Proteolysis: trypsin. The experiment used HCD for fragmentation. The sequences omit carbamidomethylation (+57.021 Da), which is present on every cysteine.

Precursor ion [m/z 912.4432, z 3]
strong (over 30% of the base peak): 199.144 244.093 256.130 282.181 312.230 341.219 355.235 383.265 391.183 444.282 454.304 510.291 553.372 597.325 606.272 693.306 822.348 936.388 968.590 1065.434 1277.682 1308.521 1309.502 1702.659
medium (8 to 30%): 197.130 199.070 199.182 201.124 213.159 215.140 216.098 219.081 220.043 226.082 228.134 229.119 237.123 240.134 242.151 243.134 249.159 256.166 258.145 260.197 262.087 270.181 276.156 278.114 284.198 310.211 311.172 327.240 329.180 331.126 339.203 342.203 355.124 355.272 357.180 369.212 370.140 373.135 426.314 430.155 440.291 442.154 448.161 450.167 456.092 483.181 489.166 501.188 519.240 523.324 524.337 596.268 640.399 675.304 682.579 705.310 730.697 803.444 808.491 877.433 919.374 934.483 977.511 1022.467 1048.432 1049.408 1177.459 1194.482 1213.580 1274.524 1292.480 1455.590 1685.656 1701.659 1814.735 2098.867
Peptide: VVLAAVSPALLDMFNEENESSQDEK
Certainty: confident, 99%
Modifications: none
Bonds covered: 20 of 24
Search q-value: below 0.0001
Measured neutral mass: 2734.308 Da
Explained peaks: y2 276.156, y3 391.183, y4 519.240, y5 606.272, y6 693.306, y7 822.348, y8 936.388, y9 1065.434, y10 1194.482, y11 1308.521, y12 1455.590, y14 1701.659, y15 1814.735, b2 199.144, b3 312.230, b4 383.265, b5 454.304, b6 553.372, b7 640.399, b9 808.491, y2-H2O 258.145, y8-NH3 919.374, y10-NH3 1177.459, a4 355.272, internal AAV 242.151, internal SPA 256.130, internal LAA 256.166, internal PAL 282.181, internal VLA 284.198, internal AAVS 329.180, internal NES 331.126, internal LLD 342.203, internal NEE-H2O 355.124, internal VLAA 355.235, internal SPAL 369.212, internal NEE 373.135, internal PALLD 510.291